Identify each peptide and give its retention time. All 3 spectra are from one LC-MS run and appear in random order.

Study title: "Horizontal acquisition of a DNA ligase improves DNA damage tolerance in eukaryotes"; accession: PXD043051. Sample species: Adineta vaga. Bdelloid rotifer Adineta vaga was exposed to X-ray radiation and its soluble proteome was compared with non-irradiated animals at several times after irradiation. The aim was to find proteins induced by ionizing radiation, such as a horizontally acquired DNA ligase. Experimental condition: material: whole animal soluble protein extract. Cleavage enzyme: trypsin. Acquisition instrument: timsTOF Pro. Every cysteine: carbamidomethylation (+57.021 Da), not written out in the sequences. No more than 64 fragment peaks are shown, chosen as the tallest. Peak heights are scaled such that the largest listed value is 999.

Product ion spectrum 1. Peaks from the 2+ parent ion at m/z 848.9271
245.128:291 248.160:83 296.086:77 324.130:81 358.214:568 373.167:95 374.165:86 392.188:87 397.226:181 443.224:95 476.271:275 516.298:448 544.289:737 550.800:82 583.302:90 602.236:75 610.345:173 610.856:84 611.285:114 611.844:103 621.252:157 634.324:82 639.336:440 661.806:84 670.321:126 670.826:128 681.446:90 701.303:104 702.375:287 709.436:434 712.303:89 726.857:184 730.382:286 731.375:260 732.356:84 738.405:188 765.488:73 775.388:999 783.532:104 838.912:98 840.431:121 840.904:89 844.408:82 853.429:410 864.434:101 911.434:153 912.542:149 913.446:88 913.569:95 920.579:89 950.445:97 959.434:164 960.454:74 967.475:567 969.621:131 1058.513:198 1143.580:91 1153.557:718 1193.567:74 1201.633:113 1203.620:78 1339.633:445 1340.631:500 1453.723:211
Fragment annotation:
- y2, 248.160
- y4, 476.271
- y5, 639.336
- y6, 738.405
- y7, 853.429
- y8, 967.475
- y9, 1153.557
- y10, 1339.633
- y10^2+, 670.321
- y11^2+, 726.857
- y12^2+, 775.388
- b2, 245.128
- b3, 358.214
- b4, 544.289
- b5, 730.382
- b6, 844.408
- b7, 959.434
- b8, 1058.513
- y8-NH3, 950.445
- y10-NH3^2+, 661.806
- a4, 516.298
- a5, 702.375
- int(WW), 373.167
- int(PIW), 397.226
- int(PIWW), 583.302
- int(WWND), 602.236
- y10^2+ iso1, 670.826
- y10 iso1, 1340.631
Sequence: FPIWWNDVYQ[+0.9840]VTK
Match probability: 95%
tR = 85.8 min

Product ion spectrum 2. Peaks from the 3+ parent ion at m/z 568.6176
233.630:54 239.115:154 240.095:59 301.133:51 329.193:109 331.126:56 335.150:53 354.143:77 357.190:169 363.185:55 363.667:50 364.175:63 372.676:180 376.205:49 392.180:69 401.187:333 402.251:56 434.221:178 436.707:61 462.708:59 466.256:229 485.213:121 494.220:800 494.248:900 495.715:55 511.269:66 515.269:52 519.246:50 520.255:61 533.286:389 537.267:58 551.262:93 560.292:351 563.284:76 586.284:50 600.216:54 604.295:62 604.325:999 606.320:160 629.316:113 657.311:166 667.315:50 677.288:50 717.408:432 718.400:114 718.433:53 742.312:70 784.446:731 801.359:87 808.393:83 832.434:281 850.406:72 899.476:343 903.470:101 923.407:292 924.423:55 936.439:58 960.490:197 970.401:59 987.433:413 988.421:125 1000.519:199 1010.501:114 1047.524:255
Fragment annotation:
- y2, 335.150
- y3, 434.221
- y4, 533.286
- y5, 604.325
- y6, 717.408
- y7, 832.434
- y8, 903.470
- y9, 960.490
- y10, 1047.524
- b3, 357.190
- b4, 494.248
- b5, 657.311
- b6^2+, 372.676
- b7, 801.359
- b7^2+, 401.187
- b8^2+, 436.707
- b9, 987.433
- b9^2+, 494.220
- b11^2+, 586.284
- y10-H2O^2+, 515.269
- b4-NH3^2+, 239.115
- b6-H2O^2+, 363.667
- b7-H2O^2+, 392.180
- b9-NH3, 970.401
- b9-H2O^2+, 485.213
- a3, 329.193
- a4, 466.256
- a5, 629.316
- int(SGAD), 331.126
Sequence: RAEHYSGADIAVVCR
Match probability: 99%
tR = 24.4 min

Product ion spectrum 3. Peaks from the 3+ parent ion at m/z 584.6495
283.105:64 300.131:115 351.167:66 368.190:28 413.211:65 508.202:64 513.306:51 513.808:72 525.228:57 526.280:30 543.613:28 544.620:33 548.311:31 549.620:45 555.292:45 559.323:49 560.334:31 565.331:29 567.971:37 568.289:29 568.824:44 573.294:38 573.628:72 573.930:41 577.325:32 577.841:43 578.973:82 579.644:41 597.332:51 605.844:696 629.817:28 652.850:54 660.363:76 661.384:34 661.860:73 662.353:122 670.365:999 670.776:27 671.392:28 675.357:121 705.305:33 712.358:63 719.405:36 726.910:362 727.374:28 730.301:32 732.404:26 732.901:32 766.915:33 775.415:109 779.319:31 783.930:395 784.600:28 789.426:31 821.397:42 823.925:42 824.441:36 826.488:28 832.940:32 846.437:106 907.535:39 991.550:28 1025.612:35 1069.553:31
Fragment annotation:
- y4, 565.331
- y8, 1025.612
- y8^2+, 513.306
- y9^2+, 577.325
- y10^2+, 605.844
- y11^2+, 670.365
- y12^2+, 726.910
- y13^2+, 783.930
- b3, 300.131
- b4, 413.211
- y4-NH3, 548.311
- y5-NH3, 661.384
- y7-NH3, 907.535
- y9-NH3^2+, 568.824
- y10-NH3^2+, 597.332
- y11-NH3^2+, 661.860
- y13-NH3^2+, 775.415
- b3-NH3, 283.105
- b5-NH3, 525.228
- parent-NH3^3+, 578.973
Sequence: ANNLEGQTVFIRRPH
Match probability: 99%
tR = 28.9 min